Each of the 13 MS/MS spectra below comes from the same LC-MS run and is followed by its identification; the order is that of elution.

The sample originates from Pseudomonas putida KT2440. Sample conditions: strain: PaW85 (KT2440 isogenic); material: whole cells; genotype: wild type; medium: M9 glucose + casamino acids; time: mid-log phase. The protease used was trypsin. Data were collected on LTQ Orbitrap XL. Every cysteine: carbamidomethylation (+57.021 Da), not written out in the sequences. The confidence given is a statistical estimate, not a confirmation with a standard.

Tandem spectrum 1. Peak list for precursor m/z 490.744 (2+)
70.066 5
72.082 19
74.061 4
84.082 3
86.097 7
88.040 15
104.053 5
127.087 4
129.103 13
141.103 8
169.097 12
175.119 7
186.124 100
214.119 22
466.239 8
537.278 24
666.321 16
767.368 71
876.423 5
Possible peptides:
* NVTEAGAYR (prob. 99%)
Modified residues: none
Ions assigned:
70.066 5 none
72.082 19 Imm-V
74.061 4 Imm-T
84.082 3 none
86.097 7 none
88.040 15 none
104.053 5 none
127.087 4 none
129.103 13 none
141.103 8 none
169.097 12 none
175.119 7 y1
186.124 100 a2
214.119 22 b2
466.239 8 y4
537.278 24 y5
666.321 16 y6
767.368 71 y7
876.423 5 none

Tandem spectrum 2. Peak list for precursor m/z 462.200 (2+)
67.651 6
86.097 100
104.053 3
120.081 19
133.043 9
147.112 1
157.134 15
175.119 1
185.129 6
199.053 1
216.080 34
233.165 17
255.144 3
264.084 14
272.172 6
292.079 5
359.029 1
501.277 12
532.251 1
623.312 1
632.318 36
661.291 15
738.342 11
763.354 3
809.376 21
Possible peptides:
* CMMTQPR (prob. 99%)
Modified residues: only the fixed ones
Ions assigned:
67.651 6 none
86.097 100 none
104.053 3 Imm-M
120.081 19 none
133.043 9 a1
147.112 1 none
157.134 15 none
175.119 1 y1
185.129 6 none
199.053 1 none
216.080 34 none
233.165 17 none
255.144 3 y2-NH3
264.084 14 a2
272.172 6 y2
292.079 5 b2
359.029 1 none
501.277 12 y4
532.251 1 none
623.312 1 none
632.318 36 y5
661.291 15 none
738.342 11 none
763.354 3 y6
809.376 21 none

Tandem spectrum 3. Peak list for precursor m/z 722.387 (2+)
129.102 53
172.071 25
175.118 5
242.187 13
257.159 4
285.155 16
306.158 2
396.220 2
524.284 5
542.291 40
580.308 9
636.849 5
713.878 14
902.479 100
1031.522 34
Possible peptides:
* GNLKEPGKNSPFR (prob. 90%)
Modified residues: none
Ions assigned:
129.102 53 none
172.071 25 b2
175.118 5 y1
242.187 13 internal LK
257.159 4 a3
285.155 16 b3
306.158 2 none
396.220 2 b4-NH3
524.284 5 b5-H2O
542.291 40 b5
580.308 9 y10(2+)
636.849 5 y11(2+)
713.878 14 parent-NH3(2+)
902.479 100 y8
1031.522 34 y9

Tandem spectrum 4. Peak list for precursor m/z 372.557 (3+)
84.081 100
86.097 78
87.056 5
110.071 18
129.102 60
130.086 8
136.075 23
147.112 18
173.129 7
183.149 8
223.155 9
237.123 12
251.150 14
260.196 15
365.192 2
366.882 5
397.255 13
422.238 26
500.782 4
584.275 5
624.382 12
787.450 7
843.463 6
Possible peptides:
* KVTYNIHIK (prob. 99%)
Modified residues: none
Ions assigned:
84.081 100 Imm-K-NH3
86.097 78 Imm-L/I
87.056 5 Imm-N
110.071 18 Imm-H
129.102 60 y1-H2O
130.086 8 y1-NH3
136.075 23 Imm-Y
147.112 18 y1
173.129 7 none
183.149 8 none
223.155 9 internal IH-CO
237.123 12 none
251.150 14 internal IH
260.196 15 y2
365.192 2 internal NIH
366.882 5 parent-NH3(3+)
397.255 13 y3
422.238 26 none
500.782 4 none
584.275 5 none
624.382 12 y5
787.450 7 y6
843.463 6 none

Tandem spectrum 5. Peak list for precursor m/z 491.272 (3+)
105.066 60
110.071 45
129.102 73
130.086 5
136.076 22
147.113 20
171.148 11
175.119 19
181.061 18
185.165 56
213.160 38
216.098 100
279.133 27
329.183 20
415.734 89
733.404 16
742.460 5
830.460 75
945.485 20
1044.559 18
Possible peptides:
* SQLVVDPSEEKLK (prob. 98%)
Modified residues: none
Ions assigned:
105.066 60 none
110.071 45 none
129.102 73 y1-H2O
130.086 5 y1-NH3
136.076 22 none
147.113 20 y1
171.148 11 none
175.119 19 none
181.061 18 none
185.165 56 internal LV-CO
213.160 38 internal LV
216.098 100 b2
279.133 27 none
329.183 20 b3
415.734 89 y7(2+)
733.404 16 y6
742.460 5 none
830.460 75 y7
945.485 20 y8
1044.559 18 y9

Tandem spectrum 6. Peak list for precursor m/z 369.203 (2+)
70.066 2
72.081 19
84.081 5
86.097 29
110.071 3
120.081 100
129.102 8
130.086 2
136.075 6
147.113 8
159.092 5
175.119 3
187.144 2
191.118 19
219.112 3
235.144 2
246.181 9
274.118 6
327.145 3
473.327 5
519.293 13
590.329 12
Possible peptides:
* AFMAAVK (prob. 90%)
Modified residues: none
Ions assigned:
70.066 2 none
72.081 19 Imm-V
84.081 5 Imm-K-NH3
86.097 29 none
110.071 3 none
120.081 100 Imm-F
129.102 8 y1-H2O
130.086 2 y1-NH3
136.075 6 none
147.113 8 y1
159.092 5 none
175.119 3 none
187.144 2 none
191.118 19 a2
219.112 3 b2
235.144 2 none
246.181 9 y2
274.118 6 none
327.145 3 none
473.327 5 none
519.293 13 y5
590.329 12 none

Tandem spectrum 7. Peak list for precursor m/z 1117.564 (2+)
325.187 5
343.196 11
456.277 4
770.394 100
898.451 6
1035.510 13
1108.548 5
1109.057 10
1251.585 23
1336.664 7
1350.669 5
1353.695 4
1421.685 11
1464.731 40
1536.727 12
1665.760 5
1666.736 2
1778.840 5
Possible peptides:
* LTQILEDAVSEHQPPMVNGR (prob. 99%)
Modified residues: none
Ions assigned:
325.187 5 b3-H2O
343.196 11 b3
456.277 4 b4
770.394 100 y7
898.451 6 y8
1035.510 13 y9
1108.548 5 parent-H2O(2+)
1109.057 10 parent-NH3(2+)
1251.585 23 y11
1336.664 7 b12
1350.669 5 none
1353.695 4 none
1421.685 11 y13
1464.731 40 b13
1536.727 12 y14
1665.760 5 y15
1666.736 2 none
1778.840 5 y16

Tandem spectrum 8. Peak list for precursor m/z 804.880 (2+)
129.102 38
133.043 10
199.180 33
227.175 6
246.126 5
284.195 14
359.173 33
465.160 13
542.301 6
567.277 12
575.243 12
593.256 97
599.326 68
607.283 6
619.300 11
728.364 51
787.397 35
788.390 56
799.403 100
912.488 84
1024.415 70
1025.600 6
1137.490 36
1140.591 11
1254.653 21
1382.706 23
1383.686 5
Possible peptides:
* VVCLLGMNDGDYPR (prob. 90%)
Modified residues: only the fixed ones
Ions assigned:
129.102 38 none
133.043 10 Imm-C(cam)
199.180 33 none
227.175 6 none
246.126 5 none
284.195 14 none
359.173 33 b3
465.160 13 none
542.301 6 none
567.277 12 none
575.243 12 none
593.256 97 none
599.326 68 none
607.283 6 y5
619.300 11 none
728.364 51 none
787.397 35 none
788.390 56 none
799.403 100 none
912.488 84 none
1024.415 70 y9
1025.600 6 none
1137.490 36 y10
1140.591 11 none
1254.653 21 none
1382.706 23 none
1383.686 5 none

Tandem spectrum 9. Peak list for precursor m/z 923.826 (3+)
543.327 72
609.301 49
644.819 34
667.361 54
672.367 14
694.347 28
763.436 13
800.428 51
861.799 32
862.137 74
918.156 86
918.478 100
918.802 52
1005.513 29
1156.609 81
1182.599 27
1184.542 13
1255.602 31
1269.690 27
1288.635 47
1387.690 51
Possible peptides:
* ADGSIIRFDGNAAVLLNNKQEPIGTR (prob. 90%)
Modified residues: none
Ions assigned:
543.327 72 y5
609.301 49 b12(2+)
644.819 34 b13(2+)
667.361 54 none
672.367 14 y6
694.347 28 b14(2+)
763.436 13 none
800.428 51 y7
861.799 32 none
862.137 74 none
918.156 86 parent-NH3(3+)
918.478 100 none
918.802 52 none
1005.513 29 none
1156.609 81 y10
1182.599 27 none
1184.542 13 none
1255.602 31 none
1269.690 27 y11
1288.635 47 b13
1387.690 51 b14

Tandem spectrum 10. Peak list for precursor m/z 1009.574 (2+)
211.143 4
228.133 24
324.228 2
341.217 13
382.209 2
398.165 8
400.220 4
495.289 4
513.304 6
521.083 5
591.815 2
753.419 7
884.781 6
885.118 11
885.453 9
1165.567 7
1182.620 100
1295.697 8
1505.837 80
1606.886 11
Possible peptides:
* LNLATPLLPQEVQQQGIR (prob. 90%)
Modified residues: none
Ions assigned:
211.143 4 internal PL
228.133 24 b2
324.228 2 internal PLL
341.217 13 b3
382.209 2 none
398.165 8 none
400.220 4 internal NLAT
495.289 4 b5-H2O
513.304 6 b5
521.083 5 none
591.815 2 y10(2+)
753.419 7 y13(2+)
884.781 6 none
885.118 11 none
885.453 9 none
1165.567 7 none
1182.620 100 y10
1295.697 8 y11
1505.837 80 y13
1606.886 11 y14

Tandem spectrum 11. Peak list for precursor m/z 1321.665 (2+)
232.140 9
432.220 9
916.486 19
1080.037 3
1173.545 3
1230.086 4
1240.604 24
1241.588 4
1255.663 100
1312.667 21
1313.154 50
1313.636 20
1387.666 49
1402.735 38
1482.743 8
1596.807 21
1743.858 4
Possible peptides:
* IALGEGTEQFGHFPIEGNLSIAEGR (prob. 90%)
Modified residues: none
Ions assigned:
232.140 9 y2
432.220 9 y4
916.486 19 y9
1080.037 3 y20(2+)
1173.545 3 none
1230.086 4 none
1240.604 24 b12
1241.588 4 none
1255.663 100 y12
1312.667 21 parent-H2O(2+)
1313.154 50 parent-NH3(2+)
1313.636 20 none
1387.666 49 b13
1402.735 38 y13
1482.743 8 none
1596.807 21 y15
1743.858 4 y16

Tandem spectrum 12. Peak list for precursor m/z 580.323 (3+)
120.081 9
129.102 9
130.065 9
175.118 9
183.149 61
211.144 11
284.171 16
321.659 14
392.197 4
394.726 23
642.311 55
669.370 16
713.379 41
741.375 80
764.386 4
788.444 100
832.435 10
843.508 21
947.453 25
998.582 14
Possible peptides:
* QRNWGVPIPFFLHK (prob. 90%)
Modified residues: none
Ions assigned:
120.081 9 Imm-F
129.102 9 y1-H2O
130.065 9 none
175.118 9 none
183.149 61 internal PI-CO
211.144 11 internal PI
284.171 16 y2
321.659 14 b5(2+)
392.197 4 internal PFF
394.726 23 y6(2+)
642.311 55 b5
669.370 16 none
713.379 41 a6
741.375 80 b6
764.386 4 none
788.444 100 y6
832.435 10 none
843.508 21 none
947.453 25 none
998.582 14 y8

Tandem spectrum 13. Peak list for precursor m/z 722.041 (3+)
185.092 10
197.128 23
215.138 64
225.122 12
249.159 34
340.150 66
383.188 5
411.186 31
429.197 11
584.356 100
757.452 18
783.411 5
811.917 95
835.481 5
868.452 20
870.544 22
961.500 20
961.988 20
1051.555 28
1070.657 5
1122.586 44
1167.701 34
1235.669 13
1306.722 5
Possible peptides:
* EIDALGGAMALATDKSGIQFR (prob. 90%)
Modified residues: none
Ions assigned:
185.092 10 none
197.128 23 none
215.138 64 a2
225.122 12 b2-H2O
249.159 34 none
340.150 66 b3-H2O
383.188 5 none
411.186 31 b4-H2O
429.197 11 b4
584.356 100 none
757.452 18 none
783.411 5 y15(2+)
811.917 95 y16(2+)
835.481 5 y7
868.452 20 y17(2+)
870.544 22 none
961.500 20 y19(2+)
961.988 20 none
1051.555 28 y9
1070.657 5 none
1122.586 44 y10
1167.701 34 none
1235.669 13 y11
1306.722 5 y12